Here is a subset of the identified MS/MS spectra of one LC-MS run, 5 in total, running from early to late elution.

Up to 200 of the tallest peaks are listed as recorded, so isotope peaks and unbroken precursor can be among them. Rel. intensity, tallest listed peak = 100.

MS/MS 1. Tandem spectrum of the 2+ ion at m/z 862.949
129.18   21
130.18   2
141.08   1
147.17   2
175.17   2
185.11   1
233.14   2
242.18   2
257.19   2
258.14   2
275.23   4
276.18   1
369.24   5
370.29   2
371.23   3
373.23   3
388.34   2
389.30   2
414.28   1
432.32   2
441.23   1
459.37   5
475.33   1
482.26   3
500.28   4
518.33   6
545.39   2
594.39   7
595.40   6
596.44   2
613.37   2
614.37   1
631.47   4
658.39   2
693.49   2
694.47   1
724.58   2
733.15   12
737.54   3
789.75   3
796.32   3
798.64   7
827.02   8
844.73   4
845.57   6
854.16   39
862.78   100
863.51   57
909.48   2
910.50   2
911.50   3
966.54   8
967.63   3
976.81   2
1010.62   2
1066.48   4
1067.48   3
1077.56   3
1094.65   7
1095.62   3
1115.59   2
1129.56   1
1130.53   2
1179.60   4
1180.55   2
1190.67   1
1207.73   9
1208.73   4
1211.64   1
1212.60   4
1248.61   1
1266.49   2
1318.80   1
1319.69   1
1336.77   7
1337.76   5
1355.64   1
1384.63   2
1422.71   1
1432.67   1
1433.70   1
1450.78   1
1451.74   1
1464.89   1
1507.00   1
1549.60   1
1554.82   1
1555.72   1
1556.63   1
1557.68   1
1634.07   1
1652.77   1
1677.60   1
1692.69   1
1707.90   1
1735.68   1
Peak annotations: 147.17 -> y1 +K | 275.23 -> y2 +K | 388.34 -> y3 +L | 459.37 -> y4 +A | 737.54 -> y6 +YD | 966.54 -> y8 +TQ | 1094.65 -> y9 +Q | 1207.73 -> y10 +L | 1336.77 -> y11 +E | 1464.89 -> y12 +K | 733.15 -> y12++ | 798.64 -> y13++ +M | 389.30 -> b3 +EMK | 518.33 -> b4 +E | 631.47 -> b5 +L | 1266.49 -> b10 | 1450.78 -> b12 +AL | 129.18 -> y1-H2O | 257.19 -> y2-H2O | 258.14 -> y2-NH3 | 1077.56 -> y9-NH3 | 1190.67 -> y10-NH3 | 1318.80 -> y11-H2O | 371.23 -> b3-H2O | 500.28 -> b4-H2O | 613.37 -> b5-H2O | 1248.61 -> b10-H2O | 1433.70 -> b12-NH3 | 233.14 -> a2 | 854.16 -> parent-H2O++ | 967.63 -> y8 isotope | 1095.62 -> y9 isotope | 1208.73 -> y10 isotope | 1451.74 -> b12 isotope
Top hit: EMKELQTQYDALKK
Reliability: 99%
Could also be: none close

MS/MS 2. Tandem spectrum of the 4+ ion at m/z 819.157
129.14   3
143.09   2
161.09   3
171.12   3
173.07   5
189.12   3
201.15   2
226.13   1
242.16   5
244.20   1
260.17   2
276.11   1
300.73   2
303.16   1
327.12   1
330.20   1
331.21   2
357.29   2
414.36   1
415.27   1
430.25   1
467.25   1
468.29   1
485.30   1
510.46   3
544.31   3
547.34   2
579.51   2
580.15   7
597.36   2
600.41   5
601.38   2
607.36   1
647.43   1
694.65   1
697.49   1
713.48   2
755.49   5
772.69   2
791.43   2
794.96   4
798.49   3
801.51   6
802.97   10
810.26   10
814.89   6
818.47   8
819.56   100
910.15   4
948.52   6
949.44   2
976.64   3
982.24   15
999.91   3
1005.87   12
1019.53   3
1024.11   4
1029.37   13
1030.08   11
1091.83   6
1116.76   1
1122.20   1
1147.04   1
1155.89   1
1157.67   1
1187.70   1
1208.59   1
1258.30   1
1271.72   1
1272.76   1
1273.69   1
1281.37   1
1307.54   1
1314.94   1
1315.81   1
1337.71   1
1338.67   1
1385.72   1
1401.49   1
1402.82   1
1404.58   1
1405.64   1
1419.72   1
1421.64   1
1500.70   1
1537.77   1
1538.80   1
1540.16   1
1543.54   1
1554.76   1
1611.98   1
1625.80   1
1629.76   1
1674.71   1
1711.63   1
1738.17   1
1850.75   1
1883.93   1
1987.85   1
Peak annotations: 600.41 -> y5 | 300.73 -> y5++ | 713.48 -> y6 +L | 357.29 -> y6++ | 1157.67 -> y11 | 579.51 -> y11++ | 1271.72 -> y12 +N | 1385.72 -> y13 +N | 1091.83 -> y21++ | 1155.89 -> y22++ +K | 1314.94 -> y25++ +NGF | 910.15 -> y26+++ +V | 948.52 -> y27+++ +D | 982.24 -> y28+++ +T | 1005.87 -> y29+++ +A | 1029.37 -> y30+++ +A | 189.12 -> b2 +ST | 260.17 -> b3 +A | 331.21 -> b4 +A | 547.34 -> b6 +TD | 1281.37 -> b26++ | 1337.71 -> b27++ +L | 129.14 -> y1-H2O | 485.30 -> y4-H2O | 171.12 -> b2-H2O | 242.16 -> b3-H2O | 1402.82 -> b15-H2O | 161.09 -> a2 | 810.26 -> b25-H2O+++ or y7-H2O | 814.89 -> parent-H2O++++ | 601.38 -> y5 isotope
Top hit: STAATDVNGFKPSGSENPKNNGNSADLPLSRK
Reliability: 99%
Could also be: none close

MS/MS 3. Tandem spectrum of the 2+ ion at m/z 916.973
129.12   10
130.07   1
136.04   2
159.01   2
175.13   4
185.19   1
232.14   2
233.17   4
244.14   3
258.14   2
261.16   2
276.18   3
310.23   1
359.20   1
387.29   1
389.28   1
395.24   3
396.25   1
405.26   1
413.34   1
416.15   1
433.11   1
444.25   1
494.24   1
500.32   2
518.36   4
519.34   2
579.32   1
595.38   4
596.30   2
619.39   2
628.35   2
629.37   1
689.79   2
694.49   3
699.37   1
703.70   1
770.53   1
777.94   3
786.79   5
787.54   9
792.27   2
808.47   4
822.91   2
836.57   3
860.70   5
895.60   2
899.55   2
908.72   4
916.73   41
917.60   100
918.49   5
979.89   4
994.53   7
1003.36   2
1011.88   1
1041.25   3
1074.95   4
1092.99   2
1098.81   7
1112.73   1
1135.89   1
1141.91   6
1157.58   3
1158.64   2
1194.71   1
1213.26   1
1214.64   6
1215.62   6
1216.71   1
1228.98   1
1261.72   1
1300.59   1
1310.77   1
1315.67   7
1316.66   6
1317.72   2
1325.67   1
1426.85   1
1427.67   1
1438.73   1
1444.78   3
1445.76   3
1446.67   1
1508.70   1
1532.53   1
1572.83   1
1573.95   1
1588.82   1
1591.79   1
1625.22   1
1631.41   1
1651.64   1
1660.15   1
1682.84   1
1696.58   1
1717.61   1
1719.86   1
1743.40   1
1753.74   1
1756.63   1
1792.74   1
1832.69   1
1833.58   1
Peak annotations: 175.13 -> y1 +R | 232.14 -> y2 +G | 395.24 -> y3 +Y | 494.24 -> y4 +V | 595.38 -> y5 +T | 694.49 -> y6 +V | 808.47 -> y7 +N | 994.53 -> y8 +W | 1157.58 -> y9 +Y | 579.32 -> y9++ | 1214.64 -> y10 +G | 1315.67 -> y11 +T | 1444.78 -> y12 +E | 1572.83 -> y13 +K | 786.79 -> y13++ | 860.70 -> y14++ +F | 261.16 -> b2 +IF | 389.28 -> b3 +K | 518.36 -> b4 +E | 619.39 -> b5 +T | 1438.73 -> b12 | 1426.85 -> y12-H2O | 500.32 -> b4-H2O | 233.17 -> a2 | 136.04 -> Y immonium | 159.01 -> W immonium | 596.30 -> y5 isotope | 1158.64 -> y9 isotope | 1316.66 -> y11 isotope | 1445.76 -> y12 isotope | 1573.95 -> y13 isotope
Top hit: IFKETGYWNVTVYGR
Reliability: 99%
Could also be: none close

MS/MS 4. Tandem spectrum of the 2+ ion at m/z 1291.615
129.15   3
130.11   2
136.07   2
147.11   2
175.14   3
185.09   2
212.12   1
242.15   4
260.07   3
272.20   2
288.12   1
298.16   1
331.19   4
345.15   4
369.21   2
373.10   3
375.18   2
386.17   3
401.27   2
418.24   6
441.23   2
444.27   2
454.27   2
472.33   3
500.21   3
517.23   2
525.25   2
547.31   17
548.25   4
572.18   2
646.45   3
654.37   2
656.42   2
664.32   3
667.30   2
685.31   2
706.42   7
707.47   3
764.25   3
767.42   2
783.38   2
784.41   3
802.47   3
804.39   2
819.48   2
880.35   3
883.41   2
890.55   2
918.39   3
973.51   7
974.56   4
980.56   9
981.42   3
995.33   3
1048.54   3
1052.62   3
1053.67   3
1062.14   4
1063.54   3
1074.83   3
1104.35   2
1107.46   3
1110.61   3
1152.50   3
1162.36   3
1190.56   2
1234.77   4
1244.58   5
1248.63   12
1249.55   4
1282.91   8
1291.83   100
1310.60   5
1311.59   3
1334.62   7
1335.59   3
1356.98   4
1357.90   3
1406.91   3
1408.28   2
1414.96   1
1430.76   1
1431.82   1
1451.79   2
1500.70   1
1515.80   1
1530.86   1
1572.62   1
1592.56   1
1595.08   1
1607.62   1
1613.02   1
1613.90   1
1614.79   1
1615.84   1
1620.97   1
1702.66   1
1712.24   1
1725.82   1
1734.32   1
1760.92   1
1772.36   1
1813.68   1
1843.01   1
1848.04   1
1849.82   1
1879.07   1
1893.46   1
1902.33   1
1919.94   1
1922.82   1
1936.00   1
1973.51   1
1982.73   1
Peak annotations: 147.11 -> y1 +K | 331.19 -> y3 +PS | 418.24 -> y4 +S | 646.45 -> y6 +LD | 880.35 -> y8 +SF | 995.33 -> y9 +D | 1052.62 -> y10 +G | 1248.63 -> y12 +PV | 1760.92 -> y17 | 1848.04 -> y18 +S | 1234.77 -> y24++ | 212.12 -> b2 +NP | 386.17 -> b4 +CA | 517.23 -> b5 +M | 664.32 -> b6 +F | 1107.46 -> b11 | 1334.62 -> b13 +KV | 1530.86 -> b15 +PV | 1702.66 -> b17 +GD | 129.15 -> y1-H2O | 401.27 -> y4-NH3 | 298.16 -> b3-NH3 | 369.21 -> b4-NH3 | 500.21 -> b5-NH3 | 804.39 -> b8-H2O | 1919.94 -> b19-NH3 | 1282.91 -> parent-H2O++ | 1249.55 -> y12 isotope | 1335.59 -> b13 isotope
Top hit: NPCAMFASGEVKVPVGDSFLDSPSK
Reliability: 98%
Could also be: none close

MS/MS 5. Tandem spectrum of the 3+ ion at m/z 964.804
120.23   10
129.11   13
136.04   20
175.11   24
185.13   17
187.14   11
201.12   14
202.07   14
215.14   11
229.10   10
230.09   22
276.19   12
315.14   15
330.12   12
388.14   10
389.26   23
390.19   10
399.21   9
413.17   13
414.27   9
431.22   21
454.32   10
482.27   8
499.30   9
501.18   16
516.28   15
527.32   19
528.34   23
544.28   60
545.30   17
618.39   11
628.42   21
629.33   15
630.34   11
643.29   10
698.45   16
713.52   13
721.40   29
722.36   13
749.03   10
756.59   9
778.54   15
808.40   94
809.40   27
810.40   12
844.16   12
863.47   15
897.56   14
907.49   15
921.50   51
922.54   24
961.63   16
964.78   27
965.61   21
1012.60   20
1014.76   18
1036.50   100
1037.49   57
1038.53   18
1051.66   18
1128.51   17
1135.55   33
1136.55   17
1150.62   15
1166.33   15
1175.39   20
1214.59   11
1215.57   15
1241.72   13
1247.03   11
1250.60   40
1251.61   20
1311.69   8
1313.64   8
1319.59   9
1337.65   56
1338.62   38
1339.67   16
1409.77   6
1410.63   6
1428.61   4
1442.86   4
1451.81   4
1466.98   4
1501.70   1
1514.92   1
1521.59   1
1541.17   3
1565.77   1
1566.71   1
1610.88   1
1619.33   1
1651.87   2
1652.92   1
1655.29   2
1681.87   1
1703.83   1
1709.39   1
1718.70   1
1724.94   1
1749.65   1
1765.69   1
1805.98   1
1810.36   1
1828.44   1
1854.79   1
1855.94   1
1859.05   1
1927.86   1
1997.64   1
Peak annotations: 175.11 -> y1 +R | 276.19 -> y2 +T | 389.26 -> y3 +L | 618.39 -> y5 +ND | 721.40 -> y6 +C | 808.40 -> y7 +S | 921.50 -> y8 +L | 1036.50 -> y9 +D | 1135.55 -> y10 +V | 1250.60 -> y11 +D | 1337.65 -> y12 +S | 1651.87 -> y15 +SNL | 1175.39 -> y22++ | 230.09 -> b2 +TQ | 431.22 -> b4 +SN | 544.28 -> b5 +L | 1128.51 -> b11 | 1241.72 -> b12 +L | 1442.86 -> b14 +SN | 778.54 -> b15++ +L | 1319.59 -> y12-H2O | 1166.33 -> y22-H2O++ | 413.17 -> b4-H2O | 527.32 -> b5-NH3 | 1311.69 -> b13-NH3 | 202.07 -> a2 | 516.28 -> a5 | 545.30 -> b5 isotope | 722.36 -> y6 isotope | 809.40 -> y7 isotope | 922.54 -> y8 isotope | 1037.49 -> y9 isotope | 1136.55 -> y10 isotope | 1251.61 -> y11 isotope | 1338.62 -> y12 isotope | 1652.92 -> y15 isotope
Top hit: TQSNLPTSLEGLSNLSDVDLSCNDLTR
Reliability: 99%
Could also be: none close

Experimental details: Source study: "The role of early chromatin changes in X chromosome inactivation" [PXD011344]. The sample under study is from Mus musculus. Experimental condition: strain: TX1072 female embryonic stem cell line or derived clone; material: embryonic stem cell nuclear extract; extract: anti-FLAG immunoprecipitation, on-bead digest. The digestion used trypsin. Spectra from Orbitrap Fusion, fragmentation method HCD. Low-resolution MS/MS; allow 0.5 m/z on fragment masses.